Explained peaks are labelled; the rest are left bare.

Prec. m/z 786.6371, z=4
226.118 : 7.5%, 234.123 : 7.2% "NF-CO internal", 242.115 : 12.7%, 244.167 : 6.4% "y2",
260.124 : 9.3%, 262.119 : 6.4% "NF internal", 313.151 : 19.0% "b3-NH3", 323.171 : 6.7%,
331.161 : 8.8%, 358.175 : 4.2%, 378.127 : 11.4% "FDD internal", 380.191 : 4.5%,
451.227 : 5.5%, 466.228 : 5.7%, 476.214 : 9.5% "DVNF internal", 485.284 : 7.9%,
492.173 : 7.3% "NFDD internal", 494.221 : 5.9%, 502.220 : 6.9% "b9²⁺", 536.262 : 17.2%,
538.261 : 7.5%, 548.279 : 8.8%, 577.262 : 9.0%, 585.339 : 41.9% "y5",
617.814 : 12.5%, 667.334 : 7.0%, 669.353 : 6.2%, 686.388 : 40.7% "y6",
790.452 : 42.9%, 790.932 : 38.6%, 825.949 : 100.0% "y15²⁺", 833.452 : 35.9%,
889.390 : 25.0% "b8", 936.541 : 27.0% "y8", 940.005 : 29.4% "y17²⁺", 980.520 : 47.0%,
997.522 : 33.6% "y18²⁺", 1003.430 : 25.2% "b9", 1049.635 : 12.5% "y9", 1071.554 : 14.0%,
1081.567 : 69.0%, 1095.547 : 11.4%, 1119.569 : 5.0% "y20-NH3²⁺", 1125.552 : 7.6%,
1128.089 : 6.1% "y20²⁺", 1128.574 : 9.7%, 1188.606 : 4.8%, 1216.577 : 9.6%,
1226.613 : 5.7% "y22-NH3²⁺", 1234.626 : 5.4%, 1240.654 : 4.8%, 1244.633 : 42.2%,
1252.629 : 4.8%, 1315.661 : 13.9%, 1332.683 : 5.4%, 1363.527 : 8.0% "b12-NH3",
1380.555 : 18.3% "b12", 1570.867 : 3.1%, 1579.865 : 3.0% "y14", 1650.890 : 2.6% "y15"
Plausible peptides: {"NSKETDDVNFDDIASSENLLHLTANRPK": 0.90}
Mods: none
Chemical formula: C132H211N39O50
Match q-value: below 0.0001
From protein: CD2-associated protein (Cd2ap, Q9JLQ0)
Location: 468-495
Taxon: Mus musculus
Measured neutral mass: 3142.519 Da
Residues whose order the peaks leave open: N1-V8, S15-L19, H21-L22, A24-R26, P27-K28

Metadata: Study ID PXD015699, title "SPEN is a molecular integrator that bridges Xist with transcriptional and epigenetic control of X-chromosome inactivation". Species: Mus musculus. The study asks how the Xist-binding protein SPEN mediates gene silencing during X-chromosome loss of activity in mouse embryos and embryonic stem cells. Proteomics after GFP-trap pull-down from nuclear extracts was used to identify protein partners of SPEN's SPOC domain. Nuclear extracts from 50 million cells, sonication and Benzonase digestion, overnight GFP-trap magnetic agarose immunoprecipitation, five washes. Recorded for this sample: material: nuclear extract; extract: GFP-trap immunoprecipitate. Proteins were proteolysed with trypsin. MS2 spectra: HCD, acquired on Q Exactive HF-X.